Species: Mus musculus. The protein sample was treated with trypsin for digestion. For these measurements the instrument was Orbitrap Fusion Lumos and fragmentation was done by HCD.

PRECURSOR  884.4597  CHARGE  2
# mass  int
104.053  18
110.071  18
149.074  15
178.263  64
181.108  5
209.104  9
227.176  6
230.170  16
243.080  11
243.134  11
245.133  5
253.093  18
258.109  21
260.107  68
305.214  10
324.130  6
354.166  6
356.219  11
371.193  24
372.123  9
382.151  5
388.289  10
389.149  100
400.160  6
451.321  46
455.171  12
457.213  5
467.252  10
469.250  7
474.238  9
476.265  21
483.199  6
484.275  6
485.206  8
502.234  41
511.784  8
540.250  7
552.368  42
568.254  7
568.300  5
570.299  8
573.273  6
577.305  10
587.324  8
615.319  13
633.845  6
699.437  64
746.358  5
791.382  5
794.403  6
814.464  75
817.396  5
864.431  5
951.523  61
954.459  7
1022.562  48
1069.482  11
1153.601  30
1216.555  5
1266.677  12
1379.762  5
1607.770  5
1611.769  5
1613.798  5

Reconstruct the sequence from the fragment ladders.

A neutral mass of 1766.905 Da follows from the precursor at m/z 884.4597 with charge 2+.

y ladder as read from the C-terminus, with water plus a proton (19.018) as the base:
y1 451.321: +432.303 = K(+304.21)
y2 552.368: +101.047 = T
y3 699.437: +147.069 = F
y4 814.464: +115.027 = D
y5 951.523: +137.059 = H
y6 1022.562: +71.039 = A
y7 1153.601: +131.039 = M
y8 1266.677: +113.076 = L/I
y9 1379.762: +113.085 = L/I
Delta mass, final y ion to intact peptide (MH+): 388.15 = an open gap

We read the b series from the N-terminus, starting from a proton (1.007):
b2 260.107: +259.100 = perhaps C(+57.02) + V, or M + Q (order unknown)
b3 389.149: +129.042 = E
b4 502.234: +113.085 = L/I
b5 615.319: +113.085 = L/I
b6 746.358: +131.039 = M
b7 817.396: +71.038 = A
b8 954.459: +137.063 = H
b9 1069.482: +115.023 = D
b10 1216.555: +147.073 = F
Step from the last b ion to MH+ less water: 533.35 = perhaps K(+304.21) + T (order unknown)

The steps fix (259.100 Da)ELLMAHDFTK(tmtpro), where a mass stands for residues that they leave open. Each L may be isoleucine.

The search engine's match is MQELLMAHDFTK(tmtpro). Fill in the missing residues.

MQ accounts for the 259.100 gap (calc. 259.099).
The whole peptide comes to 1766.902 Da, against 1766.905 measured.

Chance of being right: 99%
Peaks accounted for:
451.321 y1
552.368 y2
699.437 y3
814.464 y4
951.523 y5
1022.562 y6
511.784 y6²⁺
1153.601 y7
577.305 y7²⁺
1266.677 y8
633.845 y8²⁺
1379.762 y9
260.107 b2
389.149 b3
502.234 b4
615.319 b5
746.358 b6
817.396 b7
954.459 b8
1069.482 b9
1216.555 b10
568.300 y7-H2O²⁺
243.080 b2-NH3
372.123 b3-NH3
485.206 b4-NH3
474.238 a4
587.324 a5
181.108 internal AH-CO
209.104 internal AH
227.176 internal LL
243.134 internal EL
245.133 internal LM
253.093 internal HD
258.109 internal QE
324.130 internal AHD
356.219 internal ELL
371.193 internal QEL
400.160 internal HDF
455.171 internal MAHD
484.275 internal QELL
104.053 immonium M
110.071 immonium H
305.214 intact tag